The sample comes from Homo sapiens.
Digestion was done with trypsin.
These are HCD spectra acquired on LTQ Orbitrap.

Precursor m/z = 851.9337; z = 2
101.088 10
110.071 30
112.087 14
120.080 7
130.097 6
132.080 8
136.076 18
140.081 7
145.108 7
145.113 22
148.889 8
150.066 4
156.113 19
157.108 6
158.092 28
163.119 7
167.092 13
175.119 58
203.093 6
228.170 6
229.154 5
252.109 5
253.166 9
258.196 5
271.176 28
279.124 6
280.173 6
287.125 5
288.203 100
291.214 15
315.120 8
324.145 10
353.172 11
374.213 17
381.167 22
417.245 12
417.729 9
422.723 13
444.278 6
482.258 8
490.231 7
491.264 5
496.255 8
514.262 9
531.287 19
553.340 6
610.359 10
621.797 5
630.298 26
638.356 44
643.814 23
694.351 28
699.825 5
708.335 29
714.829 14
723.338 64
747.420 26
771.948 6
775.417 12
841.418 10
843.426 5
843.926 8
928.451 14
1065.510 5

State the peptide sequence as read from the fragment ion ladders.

Taking the precursor at m/z 851.9337 with its charge of 2+, we get a neutral mass of 1701.853 Da.

y series, C-terminal residue first, counted from water plus a proton (19.018):
y1 175.119: +156.101 = R
y2 288.203: +113.084 = L/I
y3 417.245: +129.042 = E
y4 531.287: +114.042 = N
y5 694.351: +163.064 = Y
y6 841.418: +147.067 = F
y7 928.451: +87.033 = S
y8 1065.510: +137.059 = H
From the end of the y ladder to the whole peptide (MH+): 637.35 = an unresolved gap

b ladder from the N-terminus, baseline proton = 1.007:
b1 258.196: +257.189 = L/I with the terminal +144.10
b? 638.356: +380.160 = an unresolved gap
b? 775.417: +137.061 = H

Putting the steps together: (+144.10)-L<380.160>HSFYNELR. This is not a full sequence. Each L may be isoleucine.

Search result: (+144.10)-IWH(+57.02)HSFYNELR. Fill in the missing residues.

Gap 380.160 -> WH(+57.02) (380.160)
Peptide mass: 1701.850 Da (calculated).

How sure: fairly confident
Labelled peaks: {"imm H": 110.071, "imm R-NH3": 112.087, "imm F": 120.080, "imm Y": 136.076, "intact tag": 145.108, "y1-H2O+": 157.108, "y1-NH3+": 158.092, "y1+": 175.119, "b1+": 258.196, "y2-NH3+": 271.176, "y2+": 288.203, "int(WH(+57.02)-CO)": 353.172, "int(WH(+57.02))": 381.167, "y3+": 417.245, "b5-H2O++": 422.723, "b6-H2O++": 496.255, "y4-NH3+": 514.262, "y4+": 531.287, "a3+": 610.359, "y9++": 630.298, "b3+": 638.356, "b8++": 643.814, "y5+": 694.351, "b9-NH3++": 699.825, "b9++": 708.335, "y10-NH3++": 714.829, "y10++": 723.338, "a4+": 747.420, "b4+": 775.417, "y6+": 841.418, "prec-NH3++": 843.426, "prec-NH3++ isotope": 843.926, "y7+": 928.451, "y8+": 1065.510}